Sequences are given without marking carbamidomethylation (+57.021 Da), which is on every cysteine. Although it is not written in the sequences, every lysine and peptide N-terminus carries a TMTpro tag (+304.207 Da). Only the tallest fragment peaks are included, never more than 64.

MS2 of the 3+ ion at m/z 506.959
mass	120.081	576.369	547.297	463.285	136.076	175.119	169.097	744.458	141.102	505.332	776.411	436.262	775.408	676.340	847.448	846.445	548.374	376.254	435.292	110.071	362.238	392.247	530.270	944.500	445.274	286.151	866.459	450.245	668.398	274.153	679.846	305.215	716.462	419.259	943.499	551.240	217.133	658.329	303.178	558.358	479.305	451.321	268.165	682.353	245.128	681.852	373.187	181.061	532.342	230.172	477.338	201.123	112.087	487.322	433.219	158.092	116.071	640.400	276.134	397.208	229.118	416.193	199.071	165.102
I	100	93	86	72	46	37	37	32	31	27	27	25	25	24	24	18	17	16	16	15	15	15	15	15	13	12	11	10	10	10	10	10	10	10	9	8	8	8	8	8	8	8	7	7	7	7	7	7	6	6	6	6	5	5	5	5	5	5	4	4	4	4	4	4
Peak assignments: y_1 = 175.119 | y_2 = 303.178 | y_3 = 450.245 | y_4 = 547.297 | y_4^2 = 274.153 | y_5 = 676.340 | y_6 = 775.408 | y_7 = 846.445 | y_8 = 943.499 | b_1 = 362.238 | b_2 = 463.285 | b_3 = 576.369 | b_5 = 744.458 | y_1-NH3 = 158.092 | y_2-NH3 = 286.151 | y_3-NH3 = 433.219 | y_4-NH3 = 530.270 | y_5-H2O = 658.329 | b_2-H2O = 445.274 | b_3-H2O = 558.358 | a_2 = 435.292 | a_3 = 548.374 | a_5 = 716.462 | internal PA-CO = 141.102 | internal PA = 169.097 | internal VE-CO = 201.123 | internal PF-CO = 217.133 | internal VE = 229.118 | internal PF = 245.128 | internal PAV = 268.165 | internal FQ = 276.134 | internal PFQ = 373.187 | internal PAVE = 397.208 | immonium R-NH3 = 112.087 | immonium F = 120.081 | whole tag = 305.215
Suggested sequence: GTLPAVEPFQR
Reliability: confident
PTMs: only the fixed ones
Molecular formula: C63[13C]7H112N16[15N]2O19
Theoretical neutral mass: 1517.8527 Da
Intensity explained: 70%
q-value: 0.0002
Protein match: DNA-directed RNA polymerases I and III subunit RPAC2 (POLR1D, P0DPB6)
Position in protein: 88-98
Organism: Homo sapiens
Neutral mass: 1517.855 Da

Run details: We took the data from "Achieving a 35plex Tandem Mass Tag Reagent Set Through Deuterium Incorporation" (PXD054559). Sample from Homo sapiens. Cell lysis in 8 M urea/EPPS, reduction (TCEP), alkylation (iodoacetamide), chloroform-methanol precipitation, Lys-C/trypsin digestion, TMTpro/TMTproD labelling with bridge channel, pooling, Sep-Pak desalting; Orbitrap Exploris 480 / Eclipse LC-MS/MS. Experimental condition: material: cells. Digestion was done with trypsin. Fragmentation method: HCD.